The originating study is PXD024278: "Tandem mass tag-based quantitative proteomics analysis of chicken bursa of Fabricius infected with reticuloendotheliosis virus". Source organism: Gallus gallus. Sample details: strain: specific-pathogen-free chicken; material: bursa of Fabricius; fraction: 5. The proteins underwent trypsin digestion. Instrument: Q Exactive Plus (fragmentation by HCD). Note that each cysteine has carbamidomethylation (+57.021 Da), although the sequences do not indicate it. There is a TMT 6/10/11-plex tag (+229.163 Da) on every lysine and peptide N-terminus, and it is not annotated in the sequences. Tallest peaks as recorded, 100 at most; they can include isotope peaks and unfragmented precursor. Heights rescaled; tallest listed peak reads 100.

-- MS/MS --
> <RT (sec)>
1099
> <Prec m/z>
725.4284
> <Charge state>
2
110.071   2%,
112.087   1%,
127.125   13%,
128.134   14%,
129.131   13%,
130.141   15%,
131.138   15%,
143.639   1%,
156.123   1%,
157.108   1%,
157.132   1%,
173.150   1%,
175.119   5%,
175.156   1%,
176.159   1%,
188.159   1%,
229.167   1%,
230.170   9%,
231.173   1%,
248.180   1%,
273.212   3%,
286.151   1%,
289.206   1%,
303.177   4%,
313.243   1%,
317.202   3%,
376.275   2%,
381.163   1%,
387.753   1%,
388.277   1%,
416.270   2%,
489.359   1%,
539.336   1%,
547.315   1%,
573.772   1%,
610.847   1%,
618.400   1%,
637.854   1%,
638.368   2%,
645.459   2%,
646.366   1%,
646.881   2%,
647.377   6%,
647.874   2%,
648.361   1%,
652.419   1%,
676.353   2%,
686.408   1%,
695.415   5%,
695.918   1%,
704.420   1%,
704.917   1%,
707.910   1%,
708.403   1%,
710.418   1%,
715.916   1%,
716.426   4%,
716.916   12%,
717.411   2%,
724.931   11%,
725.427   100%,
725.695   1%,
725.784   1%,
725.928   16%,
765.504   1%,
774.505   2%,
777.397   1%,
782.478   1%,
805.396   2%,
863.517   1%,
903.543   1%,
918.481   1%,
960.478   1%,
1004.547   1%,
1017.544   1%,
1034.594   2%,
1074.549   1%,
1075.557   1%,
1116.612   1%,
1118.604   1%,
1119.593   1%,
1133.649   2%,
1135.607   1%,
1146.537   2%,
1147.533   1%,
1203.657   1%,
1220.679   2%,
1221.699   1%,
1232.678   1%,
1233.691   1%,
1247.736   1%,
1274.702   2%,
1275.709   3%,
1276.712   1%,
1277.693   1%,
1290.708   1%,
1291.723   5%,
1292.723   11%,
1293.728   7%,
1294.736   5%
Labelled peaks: [(175.12, "y1"), (645.46, "y3"), (774.51, "y4"), (387.75, "y4(2+)"), (903.54, "y5"), (1034.59, "y6"), (1133.65, "y7"), (317.20, "b1"), (416.27, "b2"), (547.32, "b3"), (676.35, "b4"), (805.40, "b5"), (918.48, "b6"), (638.37, "b7(2+)"), (157.11, "y1-H2O"), (1116.61, "y7-NH3"), (289.21, "a1"), (388.28, "a2"), (648.36, "a4"), (777.40, "a5"), (716.43, "parent-H2O(2+)"), (716.92, "parent-NH3(2+)"), (725.43, "parent(2+)"), (112.09, "immonium R-NH3"), (230.17, "cleaved tag"), (127.13, "reporter"), (128.13, "reporter"), (129.13, "reporter"), (130.14, "reporter"), (131.14, "reporter"), (231.17, "cleaved tag 13C"), (717.41, "parent-NH3(2+) 13C"), (725.93, "parent(2+) 13C")]
Peptide: SVMEELKR (high)
Modifications: only the fixed ones | Calculated monoisotopic mass: 1448.8427 Da | Mass error: -0.3 ppm | Explained intensity: 70% | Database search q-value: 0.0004 | Source protein: Protein mago nashi homolog (MAGOH, P50594) | Position in protein: 55-62 | Taxon: Gallus gallus | Observed mass: 1448.842 Da | Order not fixed by the main ion series: none